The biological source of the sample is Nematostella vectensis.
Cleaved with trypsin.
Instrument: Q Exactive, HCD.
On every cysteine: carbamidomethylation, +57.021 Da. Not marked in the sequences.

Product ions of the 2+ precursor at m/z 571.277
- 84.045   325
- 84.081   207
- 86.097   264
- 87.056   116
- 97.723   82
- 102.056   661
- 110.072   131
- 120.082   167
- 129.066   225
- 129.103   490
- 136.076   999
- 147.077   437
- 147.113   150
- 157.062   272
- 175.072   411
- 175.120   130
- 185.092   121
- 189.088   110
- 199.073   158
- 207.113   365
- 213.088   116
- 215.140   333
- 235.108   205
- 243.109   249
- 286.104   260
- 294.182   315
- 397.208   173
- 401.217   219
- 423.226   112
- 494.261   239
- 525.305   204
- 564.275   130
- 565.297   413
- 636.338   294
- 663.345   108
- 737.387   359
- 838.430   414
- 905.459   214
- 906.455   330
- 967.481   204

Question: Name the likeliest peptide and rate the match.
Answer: SSETTAAAEFK (99%)

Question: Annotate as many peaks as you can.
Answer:
147.113 → y1
294.182 → y2
423.226 → y3
494.261 → y4
565.297 → y5
636.338 → y6
737.387 → y7
838.430 → y8
967.481 → y9
175.072 → b2
129.103 → y1-H2O
157.062 → b2-H2O
286.104 → b3-H2O
147.077 → a2
84.045 → imm(E-H2O)
84.081 → imm(K-NH3)
102.056 → imm(E)
120.082 → imm(F)